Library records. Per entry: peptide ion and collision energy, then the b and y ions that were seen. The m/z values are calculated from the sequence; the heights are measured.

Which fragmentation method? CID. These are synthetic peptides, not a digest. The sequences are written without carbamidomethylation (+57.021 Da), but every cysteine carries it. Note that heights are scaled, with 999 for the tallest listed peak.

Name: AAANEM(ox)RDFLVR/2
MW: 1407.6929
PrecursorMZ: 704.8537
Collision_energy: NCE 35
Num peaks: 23
274.187 20 y2
328.162 10 b4
387.271 40 y3
403.238 10 y6^2
457.204 20 b5
476.755 180 y7^2
511.722 10 b9^2
534.340 999 y4
541.277 20 y8^2
568.264 30 b10^2
598.298 20 y9^2
604.240 10 b6
617.798 20 b11^2
633.817 40 y10^2
649.367 80 y5
669.335 30 y11^2
760.341 30 b7
805.468 10 y6
875.368 689 b8
952.503 10 y7
1022.436 50 b9
1135.520 70 b10
1234.589 230 b11

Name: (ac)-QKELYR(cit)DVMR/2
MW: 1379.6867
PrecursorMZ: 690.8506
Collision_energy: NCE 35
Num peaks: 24
299.171 30 b2
306.159 50 y2
339.174 30 y5^2
352.684 40 b5^2
405.228 300 y3
420.705 30 y6^2
428.214 260 b3
431.227 50 b6^2
488.740 50 b7^2
520.255 999 y4
541.298 320 b4
541.769 90 y8^2
603.795 90 b9^2
605.816 879 y9^2
677.340 260 y5
704.361 110 b5
840.403 330 y6
861.446 60 b6
953.487 370 y7
976.473 130 b7
1075.542 30 b8
1082.530 360 y8
1206.582 100 b9
1210.625 70 y9

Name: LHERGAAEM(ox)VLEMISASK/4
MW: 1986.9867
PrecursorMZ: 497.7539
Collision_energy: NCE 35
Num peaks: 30
234.145 20 y2
253.153 10 y5^2
305.182 50 y3
318.673 70 y6^2
337.827 40 b9^3
370.850 110 b10^3
383.194 40 y7^2
392.214 200 y4
408.545 689 b11^3
439.736 80 y8^2
451.559 270 b12^3
489.270 80 y9^2
505.298 110 y5
506.237 170 b9^2
532.934 160 b14^3
555.772 999 b10^2
561.945 80 b15^3
562.788 30 y10^2
579.955 50 y16^3
612.314 160 b11^2
614.634 40 b17^3
625.641 10 y17^3
636.339 200 y6
662.828 10 y12^2
664.353 10 b6
676.835 350 b12^2
742.355 170 b13^2
765.381 480 y7
798.897 20 b14^2
878.465 40 y8

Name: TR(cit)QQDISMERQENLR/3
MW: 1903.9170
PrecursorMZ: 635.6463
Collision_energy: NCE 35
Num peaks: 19
259.140 70 b2
288.203 20 y2
387.199 30 b3
402.246 10 y3
408.228 30 y6^2
415.704 10 b7^2
472.749 40 y7^2
515.257 10 b4
538.269 50 y8^2
581.785 240 y9^2
623.796 320 b10^2
630.284 10 b5
638.327 20 y10^2
695.841 210 y11^2
752.346 20 b12^2
759.870 470 y12^2
809.368 10 b13^2
815.448 260 y6
823.899 999 y13^2

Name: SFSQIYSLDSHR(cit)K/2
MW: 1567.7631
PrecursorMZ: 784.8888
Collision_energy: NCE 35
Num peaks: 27
235.108 40 b2
304.198 100 y2
322.140 40 b3
441.257 60 y3
450.198 110 b4
528.289 330 y4
560.293 40 y9^2
563.282 260 b5
624.323 100 y10^2
633.293 20 b11^2
643.316 250 y5
667.839 559 y11^2
711.836 60 b12^2
726.346 120 b6
741.373 140 y12^2
756.400 290 y6
813.378 50 b7
843.432 529 y7
926.462 80 b8
1006.495 999 y8
1041.489 110 b9
1119.579 300 y9
1128.521 30 b10
1247.638 70 y10
1265.580 130 b11
1334.670 50 y11
1422.665 80 b12